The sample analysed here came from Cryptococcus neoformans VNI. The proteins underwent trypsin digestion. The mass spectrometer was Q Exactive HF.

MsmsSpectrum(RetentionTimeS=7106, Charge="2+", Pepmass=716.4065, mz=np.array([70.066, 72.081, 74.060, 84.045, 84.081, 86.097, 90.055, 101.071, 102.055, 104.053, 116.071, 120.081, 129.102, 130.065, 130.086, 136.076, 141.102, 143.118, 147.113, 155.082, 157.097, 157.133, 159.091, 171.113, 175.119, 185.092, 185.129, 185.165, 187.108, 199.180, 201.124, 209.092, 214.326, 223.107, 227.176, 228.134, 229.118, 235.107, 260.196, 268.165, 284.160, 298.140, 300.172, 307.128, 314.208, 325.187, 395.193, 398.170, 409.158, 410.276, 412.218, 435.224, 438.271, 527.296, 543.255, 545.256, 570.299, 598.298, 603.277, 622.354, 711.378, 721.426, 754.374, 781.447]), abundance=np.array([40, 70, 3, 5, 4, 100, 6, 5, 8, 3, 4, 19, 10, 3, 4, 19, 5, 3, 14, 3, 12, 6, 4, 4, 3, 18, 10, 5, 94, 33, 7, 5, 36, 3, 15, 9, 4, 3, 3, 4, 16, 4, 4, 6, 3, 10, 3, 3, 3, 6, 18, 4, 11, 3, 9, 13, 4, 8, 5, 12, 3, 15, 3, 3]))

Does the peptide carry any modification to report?
No, none.

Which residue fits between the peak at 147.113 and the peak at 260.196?
The peaks are 113.083 apart, matching leucine or isoleucine (L/I) with residue mass 113.084.

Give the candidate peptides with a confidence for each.
1. SPVQWIVGASFIK - 99%

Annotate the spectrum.
70.066 (P immonium), 72.081 (V immonium), 84.045 (Q-NH3 immonium), 84.081 (K-NH3 immonium), 86.097 (L/I immonium), 101.071 (Q immonium), 120.081 (F immonium), 129.102 (y1-H2O), 130.086 (y1-NH3), 147.113 (y1), 157.097 (a2), 159.091 (W immonium), 185.092 (b2), 228.134 (int VQ), 235.107 (int SF), 260.196 (y2), 284.160 (b3), 300.172 (int WI), 325.187 (int PVQ), 395.193 (b4-NH3), 412.218 (b4), 527.296 (int VQWI), 570.299 (a5), 598.298 (b5), 622.354 (y6), 711.378 (b6), 721.426 (y7)

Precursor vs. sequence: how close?
The expected m/z is 716.4034, making the error +4.4 ppm.

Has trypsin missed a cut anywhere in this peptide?
None.

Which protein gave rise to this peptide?
Major aspartyl peptidase 1 (cnap1, J9VS02), residues 404 to 416.

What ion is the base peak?
The identity of the m/z 86.097 peak is L/I immonium: the immonium ion of leucine or isoleucine.